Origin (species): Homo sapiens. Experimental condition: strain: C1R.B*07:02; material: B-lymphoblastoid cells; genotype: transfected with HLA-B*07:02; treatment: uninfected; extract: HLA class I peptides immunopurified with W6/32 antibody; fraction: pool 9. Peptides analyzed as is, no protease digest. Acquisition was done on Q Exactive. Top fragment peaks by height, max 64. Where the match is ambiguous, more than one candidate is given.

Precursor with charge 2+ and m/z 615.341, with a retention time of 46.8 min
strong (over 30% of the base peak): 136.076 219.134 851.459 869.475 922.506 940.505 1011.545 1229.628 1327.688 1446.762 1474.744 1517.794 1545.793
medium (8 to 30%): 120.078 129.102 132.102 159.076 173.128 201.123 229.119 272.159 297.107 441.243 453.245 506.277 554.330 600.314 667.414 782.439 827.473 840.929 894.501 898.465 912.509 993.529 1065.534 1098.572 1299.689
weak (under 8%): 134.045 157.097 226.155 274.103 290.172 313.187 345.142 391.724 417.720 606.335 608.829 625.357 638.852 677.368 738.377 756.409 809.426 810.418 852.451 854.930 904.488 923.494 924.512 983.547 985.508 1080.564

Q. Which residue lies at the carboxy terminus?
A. Leucine or isoleucine [L/I].

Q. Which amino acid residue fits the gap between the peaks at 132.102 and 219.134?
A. The two peaks differ by 87.032; this matches serine (S), residue mass 87.032.

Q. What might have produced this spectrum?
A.
  SPKQILDSAASL [high]

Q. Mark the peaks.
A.
- 132.102: y1
- 157.097: a2
- 159.076: SA internal
- 201.123: y2-H2O
- 219.134: y2
- 226.155: PK internal
- 229.119: LD internal
- 272.159: y3-H2O
- 274.103: DSA internal
- 290.172: y3
- 313.187: b3
- 345.142: DSAA internal
- 391.724: b7++
- 441.243: b4
- 506.277: b10++
- 554.330: b5
- 606.335: precursor-H2O++
- 667.414: b6
- 782.439: b7
- 851.459: b8-H2O
- 852.451: b8-NH3
- 869.475: b8
- 912.509: a9
- 922.506: b9-H2O
- 940.505: b9
- 983.547: a10
- 993.529: b10-H2O
- 1011.545: b10
- 1080.564: b11-H2O
- 1098.572: b11

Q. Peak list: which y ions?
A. y1, y2 and y3.

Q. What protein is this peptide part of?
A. Proliferation marker protein Ki-67 (MKI67, P46013), residues 1679 to 1690.

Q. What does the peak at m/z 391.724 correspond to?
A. The peak at m/z 391.724 is assigned to b7++, which represents the first 7 residues (SPKQILD), charge 2+.

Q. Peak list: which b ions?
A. b3, b4, b5, b6, b7, b8, b9, b10 and b11.